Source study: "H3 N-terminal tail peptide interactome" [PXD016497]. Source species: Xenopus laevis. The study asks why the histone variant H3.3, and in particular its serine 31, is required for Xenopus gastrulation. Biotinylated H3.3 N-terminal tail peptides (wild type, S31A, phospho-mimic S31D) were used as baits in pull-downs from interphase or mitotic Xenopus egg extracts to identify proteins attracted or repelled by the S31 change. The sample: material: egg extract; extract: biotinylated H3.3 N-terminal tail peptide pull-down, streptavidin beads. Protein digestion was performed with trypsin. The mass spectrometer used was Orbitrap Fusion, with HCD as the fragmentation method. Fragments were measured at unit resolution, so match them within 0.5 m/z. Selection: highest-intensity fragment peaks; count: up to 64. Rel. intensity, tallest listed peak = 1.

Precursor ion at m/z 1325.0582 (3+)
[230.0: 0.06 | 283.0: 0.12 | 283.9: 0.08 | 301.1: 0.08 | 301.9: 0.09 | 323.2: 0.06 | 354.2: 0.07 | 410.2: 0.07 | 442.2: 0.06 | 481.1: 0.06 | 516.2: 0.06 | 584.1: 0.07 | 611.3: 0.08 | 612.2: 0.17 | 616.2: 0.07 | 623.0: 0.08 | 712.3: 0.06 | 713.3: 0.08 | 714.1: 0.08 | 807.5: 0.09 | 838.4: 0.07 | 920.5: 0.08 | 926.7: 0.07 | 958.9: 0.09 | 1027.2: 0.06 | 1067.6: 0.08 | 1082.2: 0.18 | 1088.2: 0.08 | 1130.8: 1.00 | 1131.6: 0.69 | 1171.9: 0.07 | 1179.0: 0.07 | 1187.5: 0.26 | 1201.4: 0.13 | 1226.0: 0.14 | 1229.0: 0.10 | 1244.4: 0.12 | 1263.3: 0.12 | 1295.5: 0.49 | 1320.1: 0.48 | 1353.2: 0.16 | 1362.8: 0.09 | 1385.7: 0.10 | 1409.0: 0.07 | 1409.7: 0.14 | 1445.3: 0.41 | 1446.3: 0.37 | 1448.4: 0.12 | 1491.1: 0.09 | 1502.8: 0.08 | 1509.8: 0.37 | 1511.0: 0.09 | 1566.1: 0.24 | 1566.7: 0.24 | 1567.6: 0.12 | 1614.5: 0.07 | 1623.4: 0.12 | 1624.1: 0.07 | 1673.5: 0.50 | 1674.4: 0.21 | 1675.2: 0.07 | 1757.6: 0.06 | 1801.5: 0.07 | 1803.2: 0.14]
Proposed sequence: EGNASGITLLEALDCIIPPQRPTNKPLRLPLQDVYK (confidence 0.90)
Elemental formula: C177H294N48O53S | Calculated mass: 3972.1507 Da | Precursor mass error: +0.5 ppm | Intensity explained: 41% | Bonds covered: 12 of 35 | Precursor neutral mass: 3972.153 Da
What each peak is: y10++ at 623.0; y19++ at 1130.8; y20++ at 1187.5; y22++ at 1295.5; y23++ at 1353.2; y24++ at 1409.7; y26++ at 1509.8; y27++ at 1566.1; y32++ at 1801.5; y32+++ at 1201.4; y34+++ at 1263.3; b3 at 301.1; b6 at 516.2; b3-H2O at 283.0; b4-H2O at 354.2; b5-NH3 at 442.2; b7-H2O at 611.3; b7-NH3 at 612.2; b8-H2O at 712.3; b8-NH3 at 713.3; b11-H2O at 1067.6; y18++ or y28+++ at 1082.2